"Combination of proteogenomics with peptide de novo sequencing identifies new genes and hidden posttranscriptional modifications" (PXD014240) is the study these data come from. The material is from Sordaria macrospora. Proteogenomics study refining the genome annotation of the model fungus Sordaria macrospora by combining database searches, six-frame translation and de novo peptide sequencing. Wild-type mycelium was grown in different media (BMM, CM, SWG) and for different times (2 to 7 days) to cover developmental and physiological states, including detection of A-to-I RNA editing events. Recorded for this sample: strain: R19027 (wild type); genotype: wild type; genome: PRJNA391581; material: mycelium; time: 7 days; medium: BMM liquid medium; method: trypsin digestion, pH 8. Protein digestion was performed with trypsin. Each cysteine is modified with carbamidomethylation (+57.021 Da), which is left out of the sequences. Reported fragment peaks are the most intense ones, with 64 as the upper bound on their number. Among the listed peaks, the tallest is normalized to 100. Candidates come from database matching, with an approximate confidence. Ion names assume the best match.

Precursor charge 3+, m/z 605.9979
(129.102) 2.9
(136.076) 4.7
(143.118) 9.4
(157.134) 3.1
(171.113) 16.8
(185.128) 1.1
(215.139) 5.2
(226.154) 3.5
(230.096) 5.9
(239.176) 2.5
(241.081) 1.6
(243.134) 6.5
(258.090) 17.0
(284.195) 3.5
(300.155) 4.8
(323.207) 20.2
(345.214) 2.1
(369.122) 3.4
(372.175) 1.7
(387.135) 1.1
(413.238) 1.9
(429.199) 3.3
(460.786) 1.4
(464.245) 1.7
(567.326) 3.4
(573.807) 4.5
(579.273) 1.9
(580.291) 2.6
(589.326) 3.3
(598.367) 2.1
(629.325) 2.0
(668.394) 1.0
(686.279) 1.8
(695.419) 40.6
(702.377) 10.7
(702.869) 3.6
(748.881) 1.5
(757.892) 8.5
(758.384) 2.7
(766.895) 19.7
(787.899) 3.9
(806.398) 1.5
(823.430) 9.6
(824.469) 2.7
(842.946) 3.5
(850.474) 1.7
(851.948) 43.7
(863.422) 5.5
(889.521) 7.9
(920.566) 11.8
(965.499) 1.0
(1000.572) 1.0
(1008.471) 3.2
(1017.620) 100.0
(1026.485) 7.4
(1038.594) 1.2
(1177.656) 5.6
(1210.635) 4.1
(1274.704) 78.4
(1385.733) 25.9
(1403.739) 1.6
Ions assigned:
y3 +PTK 345.214
y5 +PR 598.367
y6 +P 695.419
y8 +PK 920.566
y8++ 460.786
y9 +P 1017.620
y10 +C 1177.656
y10++ 589.326
y11 +P 1274.704
y12 +E 1403.739
y12++ 702.377
y13++ +E 766.895
y14++ +L 823.430
y15++ +G 851.948
b2 +IG 171.113
b3 +L 284.195
b4 +E 413.238
y1-H2O 129.102
y12-H2O 1385.733
y13-H2O++ 757.892
y13-NH3++ 758.384
y15-H2O++ 842.946
a2 143.118
int(LE-CO) 215.139
int(PK) 226.154
int(PC-CO) 230.096
int(LE) 243.134
int(PC) 258.090
int(GLE) 300.155
int(PPK) 323.207
int(EPC-H2O) 369.122
int(LEE) 372.175
int(EPC) 387.135
int(GLEE) 429.199
int(PCPPK) 580.291
Interpretation: IGLEEPCPPKPPRPTK
Match confidence: 99%
Modified residues: only the fixed ones | Share of listed intensity explained: 86% | Cleavages seen: 11 of 15 | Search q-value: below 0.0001 | Observed mass: 1814.972 Da